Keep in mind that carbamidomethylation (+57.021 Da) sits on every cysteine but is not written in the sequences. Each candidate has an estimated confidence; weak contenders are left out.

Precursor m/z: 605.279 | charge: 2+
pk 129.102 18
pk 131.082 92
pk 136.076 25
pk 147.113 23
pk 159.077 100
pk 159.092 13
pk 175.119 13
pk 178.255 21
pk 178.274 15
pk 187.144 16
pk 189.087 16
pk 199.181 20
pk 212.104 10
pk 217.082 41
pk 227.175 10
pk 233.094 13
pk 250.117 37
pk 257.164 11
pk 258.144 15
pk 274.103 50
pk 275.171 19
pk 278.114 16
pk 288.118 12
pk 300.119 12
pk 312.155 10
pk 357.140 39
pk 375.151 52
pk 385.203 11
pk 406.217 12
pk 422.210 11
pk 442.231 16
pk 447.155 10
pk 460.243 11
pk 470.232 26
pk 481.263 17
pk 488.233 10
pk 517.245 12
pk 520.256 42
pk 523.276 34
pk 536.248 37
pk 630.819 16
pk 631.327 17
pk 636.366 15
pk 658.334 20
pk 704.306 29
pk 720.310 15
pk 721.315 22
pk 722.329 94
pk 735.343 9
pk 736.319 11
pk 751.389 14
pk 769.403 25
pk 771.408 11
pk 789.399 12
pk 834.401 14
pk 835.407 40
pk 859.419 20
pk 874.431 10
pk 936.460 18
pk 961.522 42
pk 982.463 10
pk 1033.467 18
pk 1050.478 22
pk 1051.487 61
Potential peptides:
  SADTLWNM[Oxidation]QK | 0.98
Bonds covered: 8 of 9
From protein: L-lactate dehydrogenase C chain (Ldhc, P00342)
Position in protein: 319-328
Protein's organism: Mus musculus
Measured neutral mass: 1208.543 Da
Assigned peaks: b2 (159.077), y5 (722.329), a2 (131.082), y8 (1051.487), b4 (375.151), b3 (274.103), DT internal (217.082), y6 (835.407), b4-H2O (357.140), y4 (536.248), y1 (147.113), y5-CH4SO (658.334), y2 (275.171), y8-H2O (1033.467), y7 (936.460), y1-H2O (129.102), DT-CO internal (189.087), y2-NH3 (258.144), immonium W (159.092), y8-H2O^2+ (517.245), ADT internal (288.118), a5 (460.243), y3 (422.210), b5 (488.233)

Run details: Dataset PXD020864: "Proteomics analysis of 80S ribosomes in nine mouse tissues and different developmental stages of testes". Organism: Mus musculus. Sample details: material: testis; time: adult; extract: 80S ribosome (monosome) proteins. Proteins were digested with trypsin. For these measurements the instrument was Orbitrap Fusion Lumos and fragmentation was done by HCD.